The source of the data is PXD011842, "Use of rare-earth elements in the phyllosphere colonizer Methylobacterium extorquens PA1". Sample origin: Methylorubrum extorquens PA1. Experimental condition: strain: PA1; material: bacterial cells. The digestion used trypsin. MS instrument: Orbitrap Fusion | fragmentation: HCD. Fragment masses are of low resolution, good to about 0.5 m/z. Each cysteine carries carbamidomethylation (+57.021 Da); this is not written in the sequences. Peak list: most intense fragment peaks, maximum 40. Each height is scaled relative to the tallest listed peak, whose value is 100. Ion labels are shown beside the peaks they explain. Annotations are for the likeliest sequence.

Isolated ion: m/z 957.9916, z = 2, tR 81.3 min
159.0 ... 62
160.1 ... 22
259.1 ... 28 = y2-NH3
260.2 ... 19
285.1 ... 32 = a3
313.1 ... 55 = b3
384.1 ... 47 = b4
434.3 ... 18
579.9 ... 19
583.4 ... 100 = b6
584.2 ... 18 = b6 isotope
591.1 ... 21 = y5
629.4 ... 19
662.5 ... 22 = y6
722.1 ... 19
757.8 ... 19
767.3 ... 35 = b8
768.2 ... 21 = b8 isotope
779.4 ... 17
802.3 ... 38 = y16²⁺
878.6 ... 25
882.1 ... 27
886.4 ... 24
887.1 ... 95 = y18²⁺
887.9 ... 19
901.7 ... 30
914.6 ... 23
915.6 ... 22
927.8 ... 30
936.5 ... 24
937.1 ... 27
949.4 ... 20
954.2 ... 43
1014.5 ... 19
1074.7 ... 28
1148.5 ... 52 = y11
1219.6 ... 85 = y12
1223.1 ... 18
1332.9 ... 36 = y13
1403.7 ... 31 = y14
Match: (carb)-VGLAQAIATAEGKAEGEEK
Assignment confidence: 90%
PTMs: carbamylation on the N-terminus | Elemental formula: C80H135N23O31 | Theoretical neutral mass: 1913.9694 Da | Precursor mass error: -0.4 ppm | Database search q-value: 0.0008 | Precursor neutral mass: 1913.969 Da